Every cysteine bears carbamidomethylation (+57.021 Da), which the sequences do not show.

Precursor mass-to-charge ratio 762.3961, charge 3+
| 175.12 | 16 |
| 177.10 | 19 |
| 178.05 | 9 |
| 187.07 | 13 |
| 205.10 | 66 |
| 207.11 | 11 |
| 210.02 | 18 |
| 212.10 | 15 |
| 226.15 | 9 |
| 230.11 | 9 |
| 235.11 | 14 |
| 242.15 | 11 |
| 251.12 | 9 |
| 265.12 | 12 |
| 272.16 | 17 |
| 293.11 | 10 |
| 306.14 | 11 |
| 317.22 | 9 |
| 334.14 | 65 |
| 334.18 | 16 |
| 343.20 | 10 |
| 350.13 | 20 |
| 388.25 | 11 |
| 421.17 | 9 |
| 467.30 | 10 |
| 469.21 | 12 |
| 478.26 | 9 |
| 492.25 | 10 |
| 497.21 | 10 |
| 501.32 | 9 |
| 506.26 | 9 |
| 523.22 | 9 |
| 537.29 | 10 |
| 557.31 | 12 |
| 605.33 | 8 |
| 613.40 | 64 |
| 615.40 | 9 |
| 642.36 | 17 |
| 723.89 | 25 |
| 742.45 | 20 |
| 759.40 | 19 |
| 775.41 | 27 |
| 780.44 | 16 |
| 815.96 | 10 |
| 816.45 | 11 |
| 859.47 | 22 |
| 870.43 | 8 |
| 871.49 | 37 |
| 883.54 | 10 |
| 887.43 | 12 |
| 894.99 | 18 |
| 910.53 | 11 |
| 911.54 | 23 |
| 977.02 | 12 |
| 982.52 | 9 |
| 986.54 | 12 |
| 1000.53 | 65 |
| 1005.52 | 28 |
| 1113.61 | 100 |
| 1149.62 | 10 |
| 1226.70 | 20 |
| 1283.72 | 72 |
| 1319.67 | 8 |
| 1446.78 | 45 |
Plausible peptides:
  FGEYASALYGILEEEPKAGLK, 0.99
Modifications: none | Formula: C106H161N23O33 | Calculated mass: 2284.1627 Da | Intensity explained: 75% | Protein match: Probable dipeptidase (PA2393, Q9I187) | Protein positions: 347-367 | Species: Pseudomonas aeruginosa | Precursor neutral mass: 2284.166 Da | Residues the ladder does not order: F1-G2, P16-K17, G19-K21
Ions assigned:
a2 177.10
int. GE 187.07
b2 205.10
int. YA-CO 207.11
int. ASA-H2O 212.10
int. PK 226.15
int. ASA 230.11
int. YA 235.11
int. AGL 242.15
int. EY-CO 265.12
int. SAL 272.16
int. EY 293.11
a3 306.14
y3 317.22
b3 334.14
int. LYG 334.18
int. ASAL 343.20
int. GEY 350.13
y4 388.25
int. GEYA 421.17
int. PKAGL 467.30
a4 469.21
b4 497.21
y10^2 557.31
y6 613.40
y12^2 642.36
y13^2 723.89
y7 742.45
y14^2 780.44
y15^2 815.96
y16^2 859.47
y8 871.49
y17^2 894.99
y9-H2O 982.52
y9 1000.53
y10 1113.61
y11 1226.70
y12 1283.72
y13 1446.78

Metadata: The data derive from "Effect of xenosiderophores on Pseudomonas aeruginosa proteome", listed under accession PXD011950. The origin of the sample is Pseudomonas aeruginosa PAO1. The study asks how Pseudomonas aeruginosa changes its proteome when it senses siderophores made by other microbes (xenosiderophores). PAO1 was grown under iron starvation with or without different xenosiderophores, and cell lysates were analysed by shotgun proteomics in biological triplicates. Recorded for this sample: strain: PAO1; material: cell lysate; medium: iron-starvation medium. Proteins were proteolysed with trypsin. Instrument used: Q Exactive.